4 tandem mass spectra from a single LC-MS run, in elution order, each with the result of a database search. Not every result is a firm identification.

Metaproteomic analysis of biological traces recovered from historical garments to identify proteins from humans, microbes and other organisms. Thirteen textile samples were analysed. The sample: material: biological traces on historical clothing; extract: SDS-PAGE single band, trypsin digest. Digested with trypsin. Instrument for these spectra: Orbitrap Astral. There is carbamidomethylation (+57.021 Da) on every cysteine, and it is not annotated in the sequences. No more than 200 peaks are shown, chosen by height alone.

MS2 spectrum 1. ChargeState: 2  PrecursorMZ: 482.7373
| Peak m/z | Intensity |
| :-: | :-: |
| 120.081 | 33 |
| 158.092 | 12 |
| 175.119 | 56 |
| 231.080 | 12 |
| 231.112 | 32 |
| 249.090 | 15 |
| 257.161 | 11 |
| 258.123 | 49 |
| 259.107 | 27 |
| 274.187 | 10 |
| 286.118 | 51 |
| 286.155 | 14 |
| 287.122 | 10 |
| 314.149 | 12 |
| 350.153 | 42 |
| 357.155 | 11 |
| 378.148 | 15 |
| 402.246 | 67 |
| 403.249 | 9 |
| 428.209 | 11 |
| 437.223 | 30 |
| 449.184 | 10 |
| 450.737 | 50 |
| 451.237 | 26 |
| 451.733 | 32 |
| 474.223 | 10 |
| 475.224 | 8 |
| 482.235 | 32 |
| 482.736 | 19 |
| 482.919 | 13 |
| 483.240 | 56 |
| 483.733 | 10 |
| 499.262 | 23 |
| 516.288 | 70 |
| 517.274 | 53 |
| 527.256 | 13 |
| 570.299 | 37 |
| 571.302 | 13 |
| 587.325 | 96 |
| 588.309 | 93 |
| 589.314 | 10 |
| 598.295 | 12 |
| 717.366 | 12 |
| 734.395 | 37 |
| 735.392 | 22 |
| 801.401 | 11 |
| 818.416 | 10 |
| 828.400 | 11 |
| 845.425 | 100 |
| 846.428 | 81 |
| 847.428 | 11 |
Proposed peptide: M[Oxidation]T[Dehydrated]FANGAVR (90%)
Chemical formula: C41H65N13O12S
Calculated mass: 963.4596 Da
Cleavages seen: 6 of 8
Observed mass: 963.460 Da
Assigned peaks: immonium F 120.081 | y1-NH3 158.092 | y1 175.119 | b2 231.080 | int(T[Dehydrated]F) 231.112 | y2-NH3 257.161 | y2 274.187 | b3-CH4SO 314.149 | a3 350.153 | b3 378.148 | y4 402.246 | y4 isotope 403.249 | b4 449.184 | prec-CH4SO(2+) 450.737 | prec-CH4SO(2+) isotope 451.237 | prec-NH3(2+) 474.223 | prec(2+) 482.736 | y5-NH3 499.262 | y5 516.288 | y6-NH3 570.299 | y6-NH3 isotope 571.302 | y6 587.325 | y7-NH3 717.366 | y7 734.395 | y7 isotope 735.392

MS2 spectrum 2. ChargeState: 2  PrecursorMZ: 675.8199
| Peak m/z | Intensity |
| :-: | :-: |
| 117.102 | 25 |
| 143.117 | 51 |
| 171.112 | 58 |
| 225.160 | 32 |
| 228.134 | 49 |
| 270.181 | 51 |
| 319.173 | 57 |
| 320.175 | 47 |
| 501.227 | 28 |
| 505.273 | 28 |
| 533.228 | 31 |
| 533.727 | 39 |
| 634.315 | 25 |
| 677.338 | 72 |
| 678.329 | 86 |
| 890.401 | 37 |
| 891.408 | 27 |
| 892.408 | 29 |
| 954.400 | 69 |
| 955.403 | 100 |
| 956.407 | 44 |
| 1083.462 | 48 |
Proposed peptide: GLVQGM[Oxidation]DESVSGR (75%); else GLVQGM[Oxidation]EDSVSGR (10%)
More than one peptide fits the precursor and some of the fragments.
Observed mass: 1349.625 Da
Assigned peaks (top candidate): a2 143.117 | b2 171.112 | b3 270.181 | y3 319.173 | y5 505.273 | y6 634.315

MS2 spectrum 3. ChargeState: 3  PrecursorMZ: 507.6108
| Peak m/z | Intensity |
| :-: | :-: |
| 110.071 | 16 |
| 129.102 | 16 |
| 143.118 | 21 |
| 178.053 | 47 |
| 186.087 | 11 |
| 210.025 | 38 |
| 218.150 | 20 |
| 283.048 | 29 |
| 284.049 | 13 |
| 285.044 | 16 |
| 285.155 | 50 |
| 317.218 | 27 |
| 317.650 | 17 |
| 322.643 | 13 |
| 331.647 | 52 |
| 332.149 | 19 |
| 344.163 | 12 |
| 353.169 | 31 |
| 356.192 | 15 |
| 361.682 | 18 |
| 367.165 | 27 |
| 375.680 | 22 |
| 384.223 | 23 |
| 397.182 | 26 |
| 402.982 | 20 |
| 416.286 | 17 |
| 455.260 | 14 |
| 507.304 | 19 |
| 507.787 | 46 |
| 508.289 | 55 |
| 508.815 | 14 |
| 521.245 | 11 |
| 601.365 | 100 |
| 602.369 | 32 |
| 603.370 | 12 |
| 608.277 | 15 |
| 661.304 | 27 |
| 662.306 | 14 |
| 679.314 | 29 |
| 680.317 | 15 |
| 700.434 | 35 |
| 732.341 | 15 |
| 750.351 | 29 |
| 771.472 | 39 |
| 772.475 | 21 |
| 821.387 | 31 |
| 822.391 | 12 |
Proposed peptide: GTHTPNAAAVNAVVAK (85%)
Chemical formula: C65H109N21O21
Calculated mass: 1519.8107 Da
Cleavages seen: 9 of 15
Observed mass: 1519.811 Da
Assigned peaks: immonium H 110.071 | y1-H2O 129.102 | int(NA) 186.087 | y2 218.150 | int(AVN) 285.155 | y3 317.218 | b7-NH3(2+) 331.647 | b7-NH3(2+) isotope 332.149 | int(AAVN) 356.192 | b8-NH3(2+) 367.165 | b8(2+) 375.680 | int(VNAV) 384.223 | b4 397.182 | y4 416.286 | y6 601.365 | y6 isotope 602.369 | y6 2nd isotope 603.370 | b6 608.277 | b7-H2O 661.304 | b7-H2O isotope 662.306 | b7 679.314 | b7 isotope 680.317 | y7 700.434 | b8-H2O 732.341 | b8 750.351 | y8 771.472 | y8 isotope 772.475 | b9 821.387 | b9 isotope 822.391

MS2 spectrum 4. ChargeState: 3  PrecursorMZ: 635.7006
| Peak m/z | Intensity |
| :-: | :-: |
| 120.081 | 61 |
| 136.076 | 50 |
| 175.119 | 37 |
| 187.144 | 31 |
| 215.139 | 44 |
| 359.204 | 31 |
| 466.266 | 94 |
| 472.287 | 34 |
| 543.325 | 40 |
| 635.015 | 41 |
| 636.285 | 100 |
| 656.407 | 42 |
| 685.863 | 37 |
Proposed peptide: TLLVEPAAEGPGILALSPR isolated at M+1 (90%)
Chemical formula: C86H146N22O26
Calculated mass: 1903.0779 Da
Cleavages seen: 6 of 18
Observed mass: 1904.080 Da (M+1 peak)
Assigned peaks: y1 175.119 | a2 187.144 | b2 215.139 | y3 359.204 | y4 472.287 | y5 543.325 | y6 656.407